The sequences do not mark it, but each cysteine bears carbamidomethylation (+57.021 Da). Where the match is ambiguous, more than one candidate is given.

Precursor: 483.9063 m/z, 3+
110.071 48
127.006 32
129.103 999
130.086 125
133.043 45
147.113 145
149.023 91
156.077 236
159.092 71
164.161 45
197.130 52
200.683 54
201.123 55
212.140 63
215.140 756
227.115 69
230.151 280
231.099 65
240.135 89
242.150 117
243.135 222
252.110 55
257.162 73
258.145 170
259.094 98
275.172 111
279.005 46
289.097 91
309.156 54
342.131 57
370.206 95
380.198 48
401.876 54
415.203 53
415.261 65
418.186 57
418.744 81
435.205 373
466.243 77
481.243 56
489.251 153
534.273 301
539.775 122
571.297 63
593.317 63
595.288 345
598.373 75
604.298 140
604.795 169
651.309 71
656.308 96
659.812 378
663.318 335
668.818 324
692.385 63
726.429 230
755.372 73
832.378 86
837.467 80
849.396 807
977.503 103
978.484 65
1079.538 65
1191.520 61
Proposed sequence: LEETKWEVCQK
Estimated confidence: high
Mods: only the fixed ones
Elemental formula: C63H100N16O21S
Error: +0.1 ppm
Share of listed intensity explained: 73%
Bonds covered: 10 of 10
Stretches of unproven order: none
Peak labels: y1-H2O 129.103, y6 849.396, a2 215.140, y10-H2O^2 659.812, y3 435.205, y9-H2O^2 595.288, y5 663.318, y10^2 668.818, y4 534.273, internal-TK 230.151, b2 243.135, y2-NH3 258.145, y9^2 M+1 604.795, y7^2 489.251, y1 147.113, y9^2 604.298, y1-NH3 130.086, y8^2 539.775, y2 275.172, y7 977.503, internal-EE 259.094, internal-CQ 289.097, y6-NH3 832.378, y2-H2O 257.162, immonium W 159.092, internal-ET 231.099, internal-TK-H2O 212.140, internal-WEV 415.203, immonium C(cam) 133.043

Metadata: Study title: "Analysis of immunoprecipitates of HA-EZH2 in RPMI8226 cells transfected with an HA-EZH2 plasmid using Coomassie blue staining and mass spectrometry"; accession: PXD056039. Species of origin: Homo sapiens. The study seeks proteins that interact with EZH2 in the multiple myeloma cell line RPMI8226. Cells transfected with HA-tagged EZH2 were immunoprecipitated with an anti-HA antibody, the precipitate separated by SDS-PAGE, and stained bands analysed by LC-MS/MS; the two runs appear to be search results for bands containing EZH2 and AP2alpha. Sample conditions: strain: RPMI8226; material: myeloma cell line immunoprecipitate; genotype: transfected with HA-EZH2 plasmid; treatment: anti-HA immunoprecipitation (bait HA-EZH2); extract: anti-HA immunoprecipitate, SDS-PAGE gel band, trypsin digest. The sample was digested using trypsin. MS/MS on LTQ Orbitrap, fragmentation by HCD.